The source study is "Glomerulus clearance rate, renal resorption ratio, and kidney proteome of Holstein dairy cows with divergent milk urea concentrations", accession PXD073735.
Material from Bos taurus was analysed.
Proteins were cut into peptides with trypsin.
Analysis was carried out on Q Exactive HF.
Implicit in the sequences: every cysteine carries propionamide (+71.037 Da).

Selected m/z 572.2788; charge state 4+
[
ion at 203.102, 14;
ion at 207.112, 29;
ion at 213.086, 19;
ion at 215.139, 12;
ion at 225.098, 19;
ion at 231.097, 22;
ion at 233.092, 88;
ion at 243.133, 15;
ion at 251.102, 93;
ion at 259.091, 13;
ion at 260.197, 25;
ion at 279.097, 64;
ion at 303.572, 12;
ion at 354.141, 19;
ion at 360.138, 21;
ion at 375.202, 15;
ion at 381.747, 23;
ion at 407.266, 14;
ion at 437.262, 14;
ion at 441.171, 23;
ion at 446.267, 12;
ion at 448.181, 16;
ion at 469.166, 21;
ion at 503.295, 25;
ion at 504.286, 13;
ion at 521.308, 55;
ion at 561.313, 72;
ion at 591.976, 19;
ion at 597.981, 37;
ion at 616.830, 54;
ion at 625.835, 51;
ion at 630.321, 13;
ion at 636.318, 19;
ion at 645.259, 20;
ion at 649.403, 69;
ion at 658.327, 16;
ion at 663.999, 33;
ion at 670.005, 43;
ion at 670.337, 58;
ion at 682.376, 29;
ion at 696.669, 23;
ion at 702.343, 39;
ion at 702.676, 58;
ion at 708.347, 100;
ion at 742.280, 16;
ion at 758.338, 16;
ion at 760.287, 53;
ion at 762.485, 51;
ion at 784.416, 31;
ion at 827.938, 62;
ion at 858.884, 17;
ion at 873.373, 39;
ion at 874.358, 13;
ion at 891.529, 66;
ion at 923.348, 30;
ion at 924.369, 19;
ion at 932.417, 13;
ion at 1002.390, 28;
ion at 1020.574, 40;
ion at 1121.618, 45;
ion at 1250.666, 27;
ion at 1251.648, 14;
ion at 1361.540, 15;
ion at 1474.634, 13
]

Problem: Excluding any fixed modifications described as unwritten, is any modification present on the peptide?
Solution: No.

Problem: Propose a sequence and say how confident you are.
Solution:
- YDTDHSGFIETEELKNFLK	0.99

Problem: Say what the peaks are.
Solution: internal ET-CO at 203.10, internal ET-H2O at 213.09, internal IE-CO at 215.14, internal HS at 225.10, internal ET at 231.10, internal IE at 243.13, a2 at 251.10, internal EE at 259.09, y2 at 260.20, b2 at 279.10, internal TDH at 354.14, b6 2+ at 360.14, internal NFL at 375.20, y6 2+ at 381.75, y3 at 407.27, y7-H2O 2+ at 437.26, internal TDHS at 441.17, y7 2+ at 446.27, internal DTDH at 469.17, y4-H2O at 503.30, y4 at 521.31, y9 2+ at 561.31, y15 3+ at 597.98, y10-H2O 2+ at 616.83, y10 2+ at 625.84, y16 3+ at 636.32, y5 at 649.40, y17 3+ at 670.01, y17 3+ isotope at 670.34, y11 2+ at 682.38, y18 3+ at 708.35, y6 at 762.49, y13 2+ at 784.42, y14 2+ at 827.94, y7 at 891.53, b8 at 923.35, y8 at 1020.57, y9 at 1121.62, y10 at 1250.67

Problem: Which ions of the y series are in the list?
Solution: y2, y3, y4, y5, y6, y7, y8, y9, y10, y11, y13, y14, y15, y16, y17 and y18.

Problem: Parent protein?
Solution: Calbindin (CALB1, P04467), residues 110 to 128.